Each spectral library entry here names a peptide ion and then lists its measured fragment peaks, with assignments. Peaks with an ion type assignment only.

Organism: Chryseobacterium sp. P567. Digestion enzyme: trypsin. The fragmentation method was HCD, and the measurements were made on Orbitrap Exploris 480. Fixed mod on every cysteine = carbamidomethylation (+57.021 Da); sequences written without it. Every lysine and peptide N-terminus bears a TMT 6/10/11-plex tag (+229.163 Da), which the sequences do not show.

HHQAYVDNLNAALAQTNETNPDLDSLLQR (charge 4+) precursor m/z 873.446
136.076/8% immonium Y
175.119/22% y1
185.092/10% internal PD-CO
185.128/7% internal AL
186.087/7% internal NA
200.103/11% internal QA
212.103/10% internal NP
213.087/25% internal PD
216.098/14% internal TN
230.170/11% cleaved tag
244.093/11% internal NE
303.178/16% y2
316.677/26% b3(2+)
327.130/12% internal NPD
345.140/12% internal TNE
352.196/48% b4(2+)
367.229/14% b1
416.262/17% y3
433.727/37% b5(2+)
441.200/10% internal PDLD
483.261/17% b6(2+)
498.256/13% b11(3+)
498.589/14% b11(3+) M+1
504.288/18% b2
528.788/16% y9(2+)
529.345/9% y4
540.775/33% b7(2+)
589.285/6% b8-NH3(2+)
597.796/77% b8(2+)
616.377/49% y5
632.345/15% b3
654.338/43% b9(2+)
702.848/16% b10-NH3(2+)
703.377/16% b4
711.360/59% b10(2+)
731.404/27% y6
738.367/19% b11-NH3(2+)
746.878/91% b11(2+)
773.885/20% b12-NH3(2+)
782.396/54% b12(2+)
782.897/57% b12(2+) M+1
838.935/11% b13(2+)
839.441/15% b13(2+) M+1
844.487/33% y7
866.445/19% b5
959.515/19% y8
965.516/14% b6
1056.568/100% y9
1080.544/14% b7
1170.612/23% y10
1194.581/8% b8
1271.660/16% y11
1272.662/17% y11 M+1
Assignment confidence: 99%